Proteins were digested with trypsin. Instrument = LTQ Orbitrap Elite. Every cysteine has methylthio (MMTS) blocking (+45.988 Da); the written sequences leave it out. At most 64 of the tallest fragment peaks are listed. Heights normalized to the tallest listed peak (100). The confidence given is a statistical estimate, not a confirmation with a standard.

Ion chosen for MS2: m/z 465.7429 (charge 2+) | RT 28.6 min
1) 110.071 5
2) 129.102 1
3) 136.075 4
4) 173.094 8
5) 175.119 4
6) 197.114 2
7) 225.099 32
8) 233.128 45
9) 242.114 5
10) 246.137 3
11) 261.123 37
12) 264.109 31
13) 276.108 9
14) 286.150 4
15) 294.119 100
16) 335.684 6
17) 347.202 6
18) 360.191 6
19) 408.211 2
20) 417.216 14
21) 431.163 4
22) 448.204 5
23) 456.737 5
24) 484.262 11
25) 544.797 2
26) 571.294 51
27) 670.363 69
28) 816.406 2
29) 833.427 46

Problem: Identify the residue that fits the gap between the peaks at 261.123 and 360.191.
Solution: The difference is 99.068, which corresponds to valine (V), residue mass 99.068.

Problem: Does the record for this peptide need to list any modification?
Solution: Nope.

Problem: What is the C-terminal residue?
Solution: Arginine, written R.

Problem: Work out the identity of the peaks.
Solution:
- y1, 175.119
- y3, 347.202
- y4, 484.262
- y5, 571.294
- y5++, 286.150
- y6, 670.363
- y6++, 335.684
- y7, 833.427
- y7++, 417.216
- b2, 261.123
- b3, 360.191
- y7-NH3, 816.406
- y7-H2O++, 408.211
- a2, 233.128
- prec-H2O++, 456.737
- int. TA, 173.094
- int. SH, 225.099
- immonium H, 110.071
- immonium Y, 136.075

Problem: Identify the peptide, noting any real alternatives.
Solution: {"PYVSHTAR": "99%"}